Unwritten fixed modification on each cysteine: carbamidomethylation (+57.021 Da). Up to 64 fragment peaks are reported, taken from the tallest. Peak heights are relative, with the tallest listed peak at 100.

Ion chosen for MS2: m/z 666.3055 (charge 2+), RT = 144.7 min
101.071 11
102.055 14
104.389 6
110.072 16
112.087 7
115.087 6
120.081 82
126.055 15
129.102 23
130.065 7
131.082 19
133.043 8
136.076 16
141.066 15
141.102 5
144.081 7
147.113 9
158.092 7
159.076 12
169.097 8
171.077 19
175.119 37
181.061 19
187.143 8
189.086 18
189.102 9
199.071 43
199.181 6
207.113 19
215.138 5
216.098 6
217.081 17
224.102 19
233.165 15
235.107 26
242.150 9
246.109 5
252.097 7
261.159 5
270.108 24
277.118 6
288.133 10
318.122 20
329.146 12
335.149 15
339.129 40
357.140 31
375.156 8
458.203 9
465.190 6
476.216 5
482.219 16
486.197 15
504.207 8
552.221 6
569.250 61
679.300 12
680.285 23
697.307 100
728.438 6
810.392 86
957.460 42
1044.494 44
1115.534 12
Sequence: ESASFIQSFCR (99%)
PTMs: only the fixed ones; Formula: C57H86N16O19S; Calculated monoisotopic mass: 1330.5976 Da; Backbone bonds with an ion: 9 of 10; Source protein: Phenylacetate degradation enoyl-CoA hydratase PaaB (paaB, A0ABR4RB98); Protein positions: 128-138; Species: Bordetella bronchiseptica
Labelled peaks:
175.119	y1
335.149	y2
482.219	y3
569.250	y4
697.307	y5
810.392	y6
957.460	y7
1044.494	y8
1115.534	y9
217.081	b2
158.092	y1-NH3
318.122	y2-NH3
465.190	y3-NH3
552.221	y4-NH3
679.300	y5-H2O
680.285	y5-NH3
199.071	b2-H2O
270.108	b3-H2O
357.140	b4-H2O
504.207	b5-H2O
102.055	a1
189.086	a2
131.082	SA-CO internal
141.066	SA-H2O internal
159.076	SA internal
207.113	SF-CO internal
216.098	QS internal
233.165	FI-CO internal
235.107	SF internal
242.150	IQ internal
246.109	SAS internal
261.159	FI internal
101.071	imm. Q
112.087	imm. R-NH3
120.081	imm. F
133.043	imm. C(cam)

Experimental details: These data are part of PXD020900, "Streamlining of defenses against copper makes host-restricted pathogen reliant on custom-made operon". The sample was sourced from Bordetella bronchiseptica. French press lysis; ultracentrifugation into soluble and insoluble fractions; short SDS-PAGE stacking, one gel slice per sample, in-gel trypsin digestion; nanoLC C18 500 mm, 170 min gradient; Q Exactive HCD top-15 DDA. The sample: material: cells; medium: Stainer-Scholte medium. Proteolytic enzyme: trypsin. Spectra were acquired on Q Exactive.